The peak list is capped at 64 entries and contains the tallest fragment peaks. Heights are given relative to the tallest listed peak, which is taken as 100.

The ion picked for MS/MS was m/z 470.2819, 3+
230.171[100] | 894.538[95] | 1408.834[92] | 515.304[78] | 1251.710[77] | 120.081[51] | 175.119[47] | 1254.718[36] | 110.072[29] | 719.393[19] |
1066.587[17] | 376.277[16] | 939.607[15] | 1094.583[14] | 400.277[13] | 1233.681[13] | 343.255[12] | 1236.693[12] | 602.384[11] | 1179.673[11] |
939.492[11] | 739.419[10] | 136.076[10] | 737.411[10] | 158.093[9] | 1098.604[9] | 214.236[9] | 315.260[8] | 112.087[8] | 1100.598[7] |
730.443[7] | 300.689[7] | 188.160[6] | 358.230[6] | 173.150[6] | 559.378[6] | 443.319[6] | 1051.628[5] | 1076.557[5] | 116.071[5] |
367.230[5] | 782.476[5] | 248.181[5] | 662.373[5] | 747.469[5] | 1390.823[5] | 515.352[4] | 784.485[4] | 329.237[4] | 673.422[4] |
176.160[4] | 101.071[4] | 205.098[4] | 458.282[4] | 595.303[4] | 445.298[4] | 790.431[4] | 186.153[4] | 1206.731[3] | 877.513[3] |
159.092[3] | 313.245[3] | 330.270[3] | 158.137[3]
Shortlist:
  (tmt)-LGDFGASK(tmt)R 99%
Molecular formula: C57[13C]8H107N15[15N]2O17; Intensity explained: 59%; Measured neutral mass: 1407.824 Da; Order not fixed by the main ion series: S7-K8
Matched peaks:
230.171[100] "whole tag" | 894.538[95] "y6" | 1408.834[92] "precursor" | 515.304[78] "b3" | 1251.710[77] "?" | 120.081[51] "immonium F" | 175.119[47] "y1" | 1254.718[36] "?" | 110.072[29] "?" | 719.393[19] "b5" |
1066.587[17] "y8" | 376.277[16] "?" | 939.607[15] "?" | 1094.583[14] "?" | 400.277[13] "b2" | 1233.681[13] "?" | 343.255[12] "b1" | 1236.693[12] "?" | 602.384[11] "y3-NH3" | 1179.673[11] "?" |
939.492[11] "?" | 739.419[10] "?" | 136.076[10] "?" | 737.411[10] "?" | 158.093[9] "y1-NH3" | 1098.604[9] "?" | 214.236[9] "?" | 315.260[8] "a1" | 112.087[8] "immonium R-NH3" | 1100.598[7] "?" |
730.443[7] "y5-NH3" | 300.689[7] "?" | 188.160[6] "?" | 358.230[6] "?" | 173.150[6] "?" | 559.378[6] "?" | 443.319[6] "?" | 1051.628[5] "?" | 1076.557[5] "?" | 116.071[5] "?" |
367.230[5] "?" | 782.476[5] "?" | 248.181[5] "?" | 662.373[5] "b4" | 747.469[5] "y5" | 1390.823[5] "?" | 515.352[4] "y2-NH3" | 784.485[4] "?" | 329.237[4] "?" | 673.422[4] "y4-NH3" |
176.160[4] "?" | 101.071[4] "?" | 205.098[4] "?" | 458.282[4] "?" | 595.303[4] "?" | 445.298[4] "?" | 790.431[4] "b6" | 186.153[4] "?" | 1206.731[3] "?" | 877.513[3] "y6-NH3" |
159.092[3] "?" | 313.245[3] "?" | 330.270[3] "?" | 158.137[3] "?"

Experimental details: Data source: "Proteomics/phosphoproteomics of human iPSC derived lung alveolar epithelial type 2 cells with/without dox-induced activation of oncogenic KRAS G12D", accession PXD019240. The sample is from Homo sapiens. Experimental condition: strain: iPSC line with NKX2-1 GFP and SFTPC tdTomato reporters; material: iPSC-derived alveolar epithelial type 2 cells; genotype: doxycycline-inducible KRAS G12D in AAVS1; extract: whole proteome; tmt mix: doxycycline vs vehicle. Proteolysis: trypsin. Spectra from Q Exactive HF-X. Fragment m/z values are singly charged equivalents where a charge could be assigned, and as recorded otherwise.